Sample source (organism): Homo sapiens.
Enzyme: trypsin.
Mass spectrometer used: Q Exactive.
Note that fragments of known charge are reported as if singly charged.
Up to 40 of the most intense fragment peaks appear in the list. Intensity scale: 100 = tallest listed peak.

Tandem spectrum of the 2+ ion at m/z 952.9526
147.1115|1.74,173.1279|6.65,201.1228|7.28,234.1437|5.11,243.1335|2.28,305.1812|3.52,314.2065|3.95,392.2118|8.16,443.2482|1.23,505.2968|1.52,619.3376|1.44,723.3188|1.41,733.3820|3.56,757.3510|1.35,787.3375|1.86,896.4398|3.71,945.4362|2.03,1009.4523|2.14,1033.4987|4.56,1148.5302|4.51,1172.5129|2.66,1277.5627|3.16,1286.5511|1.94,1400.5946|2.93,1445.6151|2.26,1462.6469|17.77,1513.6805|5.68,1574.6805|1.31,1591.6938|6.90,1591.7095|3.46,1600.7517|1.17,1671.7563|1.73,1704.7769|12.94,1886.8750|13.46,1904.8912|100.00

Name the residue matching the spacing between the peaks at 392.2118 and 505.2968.
The observed gap, 113.0850, agrees with the residue mass of leucine or isoleucine (L/I), 113.0841.

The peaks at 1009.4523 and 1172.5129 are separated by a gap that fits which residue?
Delta = 163.0606; match: tyrosine (Y) (residue mass 163.0633).

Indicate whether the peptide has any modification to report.
Nope.

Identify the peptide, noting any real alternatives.
SLLEGQEDHYNNLSASK
Confidence: 99%
Alternatives: none found

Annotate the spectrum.
1904.8912 = parent+, 1462.6469 = y13+, 1704.7769 = y15+, 392.2118 = y4+, 201.1228 = b2+, 1591.6938 = y14+, 173.1279 = a2+, 1513.6805 = b13+, 234.1437 = y2+, 1033.4987 = y9+, 1148.5302 = y10+, 314.2065 = b3+, 896.4398 = y8+, 733.3820 = y7+, 305.1812 = y3+, 1277.5627 = y11+, 1400.5946 = b12+, 1172.5129 = b10+, 243.1335 = internal-LE, 1445.6151 = y13-NH3+, 1009.4523 = b9+, 1286.5511 = b11+, 787.3375 = y14-H2O++, 147.1115 = y1+, 1671.7563 = b15+, 505.2968 = y5+, 619.3376 = y6+, 723.3188 = y13-NH3++, 757.3510 = b13++, 1574.6805 = y14-NH3+, 443.2482 = b4+

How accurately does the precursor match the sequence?
-0.3 ppm, based on a calculated m/z of 952.9529.

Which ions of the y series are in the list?
y1, y2, y3, y4, y5, y6, y7, y8, y9, y10, y11, y13, y14 and y15.

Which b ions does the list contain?
b2, b3, b4, b9, b10, b11, b12, b13 and b15.